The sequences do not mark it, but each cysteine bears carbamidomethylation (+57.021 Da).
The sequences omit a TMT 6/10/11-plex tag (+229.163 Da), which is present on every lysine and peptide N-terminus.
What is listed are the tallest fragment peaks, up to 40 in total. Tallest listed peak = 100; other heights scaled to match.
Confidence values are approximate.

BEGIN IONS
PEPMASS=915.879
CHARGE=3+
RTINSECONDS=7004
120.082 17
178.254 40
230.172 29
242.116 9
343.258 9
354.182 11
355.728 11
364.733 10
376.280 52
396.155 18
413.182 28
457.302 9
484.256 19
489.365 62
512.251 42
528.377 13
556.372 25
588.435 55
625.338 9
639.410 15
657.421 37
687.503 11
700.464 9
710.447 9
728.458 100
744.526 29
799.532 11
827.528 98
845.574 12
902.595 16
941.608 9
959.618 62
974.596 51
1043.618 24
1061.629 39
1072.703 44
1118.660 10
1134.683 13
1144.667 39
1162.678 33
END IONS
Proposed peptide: LGGVTAVFSTPGSGNVIGGTGVVLK
P(correct): 0.99
Also possible: -
Modifications: only the fixed ones | Elemental formula: C118[13C]8H211N29[15N]2O36 | Explained intensity: 89% | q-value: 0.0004 | Protein's organism: Desulfitobacterium hafniense | Neutral mass: 2744.615 Da | Order not shown by the fragments: P11-V16
Marked peaks:
y1 376.280
y2 489.365
y3 588.435
y4 687.503
y5 744.526
y6 845.574
y7 902.595
y8 959.618
y9 1072.703
b1 343.258
b3 457.302
b4 556.372
b5 657.421
b6 728.458
b7 827.528
b8 974.596
b9 1061.629
b10 1162.678
y8-H2O 941.608
b5-H2O 639.410
b6-H2O 710.447
b9-H2O 1043.618
b10-H2O 1144.667
a4 528.377
a6 700.464
a7 799.532
a10 1134.683
PGS internal 242.116
PGSGN internal 413.182
PGSGNV internal 512.251
Imm-F 120.082
cleaved tag 230.172

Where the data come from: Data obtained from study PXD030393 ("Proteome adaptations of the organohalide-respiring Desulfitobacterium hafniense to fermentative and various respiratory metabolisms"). This one is from Desulfitobacterium hafniense DCB-2. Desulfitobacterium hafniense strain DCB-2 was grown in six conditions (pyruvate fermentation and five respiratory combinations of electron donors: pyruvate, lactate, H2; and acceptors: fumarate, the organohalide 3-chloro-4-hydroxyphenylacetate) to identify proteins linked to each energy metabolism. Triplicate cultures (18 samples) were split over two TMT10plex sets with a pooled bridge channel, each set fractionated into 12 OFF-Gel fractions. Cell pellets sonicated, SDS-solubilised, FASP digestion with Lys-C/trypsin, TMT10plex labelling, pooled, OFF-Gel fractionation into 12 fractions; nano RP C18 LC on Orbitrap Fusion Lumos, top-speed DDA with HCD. The sample: strain: DCB-2; material: cells; extract: OFF-Gel peptide fraction; fraction: 12. Enzyme: trypsin. The measurements used Orbitrap Fusion Lumos as the mass spectrometer and HCD for fragmentation.